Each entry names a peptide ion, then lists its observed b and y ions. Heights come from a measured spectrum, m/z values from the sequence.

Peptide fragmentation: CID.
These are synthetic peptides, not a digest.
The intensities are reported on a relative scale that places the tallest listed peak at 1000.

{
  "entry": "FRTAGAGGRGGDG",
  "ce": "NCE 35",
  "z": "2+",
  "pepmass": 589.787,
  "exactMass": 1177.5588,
  "mass": [288.130, 304.177, 437.736, 476.262, 494.757, 516.253, 533.283, 552.271, 575.253, 604.320, 646.290, 661.342, 703.312, 718.363, 774.349, 875.397],
  "RelativeIntensity": [10, 30, 70, 10, 10, 50, 10, 1000, 30, 20, 20, 20, 40, 10, 50, 120],
  "annotation": ["y7(2+)", "b2", "b9(2+)", "b4", "b11(2+)", "y12(2+)", "b5", "b12(2+)", "y7", "b6", "y8", "b7", "y9", "b8", "y10", "y11"]
}

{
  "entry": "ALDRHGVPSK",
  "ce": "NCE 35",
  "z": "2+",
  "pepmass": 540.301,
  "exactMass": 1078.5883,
  "mass": [185.128, 234.145, 244.147, 331.198, 375.206, 390.727, 423.733, 430.266, 448.241, 456.257, 467.249, 487.287, 504.783, 593.315, 624.346, 650.337, 749.405, 846.458, 895.474, 933.490],
  "RelativeIntensity": [30, 40, 20, 470, 20, 160, 40, 40, 40, 50, 60, 60, 30, 70, 40, 40, 1000, 20, 20, 30],
  "annotation": ["b2", "y2", "y5(2+)", "y3", "b7(2+)", "y7(2+)", "b8(2+)", "y4", "y8(2+)", "b4", "b9(2+)", "y5", "y9(2+)", "b5", "y6", "b6", "b7", "b8", "y8", "b9"]
}

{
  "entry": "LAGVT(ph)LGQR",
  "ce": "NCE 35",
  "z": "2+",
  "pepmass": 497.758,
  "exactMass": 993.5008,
  "mass": [175.119, 185.128, 242.150, 303.178, 327.652, 341.218, 360.199, 377.186, 405.697, 441.216, 473.283, 522.232, 635.316, 654.297, 692.338, 753.365, 810.387, 820.396, 881.424],
  "RelativeIntensity": [80, 390, 170, 100, 10, 250, 870, 30, 680, 340, 330, 40, 130, 730, 20, 90, 1000, 10, 80],
  "annotation": ["y1", "b2", "b3", "y2", "y5(2+)", "b4", "y3", "y6(2+)", "y7(2+)", "y8(2+)", "y4", "b5", "b6", "y5", "b7", "y6", "y7", "b8", "y8"]
}

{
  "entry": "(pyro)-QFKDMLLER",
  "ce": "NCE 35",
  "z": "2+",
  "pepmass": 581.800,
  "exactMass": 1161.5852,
  "mass": [175.119, 259.108, 304.162, 387.203, 417.246, 430.223, 452.750, 502.230, 526.284, 530.330, 633.270, 661.370, 746.354, 776.397, 859.438, 904.492, 988.481],
  "RelativeIntensity": [70, 10, 180, 50, 490, 10, 270, 470, 20, 520, 170, 800, 130, 1000, 50, 30, 60],
  "annotation": ["y1", "b2", "y2", "b3", "y3", "b7(2+)", "y7(2+)", "b4", "y8(2+)", "y4", "b5", "y5", "b6", "y6", "b7", "y7", "b8"]
}

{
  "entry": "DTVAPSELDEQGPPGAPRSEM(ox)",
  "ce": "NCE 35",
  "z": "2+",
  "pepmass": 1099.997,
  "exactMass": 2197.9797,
  "mass": [387.187, 571.272, 571.767, 635.282, 636.288, 700.315, 706.319, 763.340, 813.399, 860.393, 906.907, 909.437, 928.426, 942.426, 952.953, 957.446, 991.960, 1014.467, 1017.474, 1042.484, 1057.468, 1142.526, 1185.527, 1242.548, 1271.568, 1339.601, 1386.595, 1493.675, 1499.679, 1564.713, 1628.722, 1715.754, 1812.807, 1817.866],
  "RelativeIntensity": [20, 80, 10, 340, 40, 10, 40, 30, 30, 80, 1000, 10, 40, 540, 10, 360, 30, 290, 100, 80, 50, 60, 100, 150, 90, 20, 100, 20, 60, 220, 20, 10, 110, 20],
  "annotation": ["b4", "b6", "y11(2+)", "y5", "y12(2+)", "b7", "y6", "y7", "b8", "y8", "y17(2+)", "b18(2+)", "b9", "y18(2+)", "b19(2+)", "y9", "y19(2+)", "y10", "b20(2+)", "y20(2+)", "b10", "y11", "b11", "b12", "y12", "b13", "y13", "b15", "y14", "b16", "y15", "y16", "y17", "b18"]
}

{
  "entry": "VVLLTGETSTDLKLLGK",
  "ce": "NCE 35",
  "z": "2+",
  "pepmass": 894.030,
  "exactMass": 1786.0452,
  "mass": [312.228, 317.218, 425.312, 430.302, 526.360, 538.322, 558.397, 583.381, 602.843, 631.354, 671.481, 679.382, 681.877, 712.424, 735.924, 738.419, 786.508, 792.466, 794.961, 813.472, 820.977, 844.496, 887.556, 900.504, 974.588, 1001.551, 1075.636, 1116.578, 1204.678, 1229.662, 1261.700, 1357.757, 1362.747, 1470.841, 1475.832, 1583.925, 1588.916, 1640.947],
  "RelativeIntensity": [150, 110, 80, 190, 80, 30, 110, 50, 10, 50, 310, 20, 270, 80, 40, 410, 210, 20, 1000, 80, 30, 80, 50, 20, 400, 30, 580, 150, 240, 120, 900, 30, 740, 190, 150, 300, 60, 30],
  "annotation": ["b3", "y3", "b4", "y4", "b5", "y10(2+)", "y5", "b6", "y11(2+)", "y12(2+)", "y6", "b13(2+)", "y13(2+)", "b7", "b14(2+)", "y14(2+)", "y7", "b15(2+)", "y15(2+)", "b8", "b16(2+)", "y16(2+)", "y8", "b9", "y9", "b10", "y10", "b11", "y11", "b12", "y12", "b13", "y13", "b14", "y14", "b15", "y15", "b16"]
}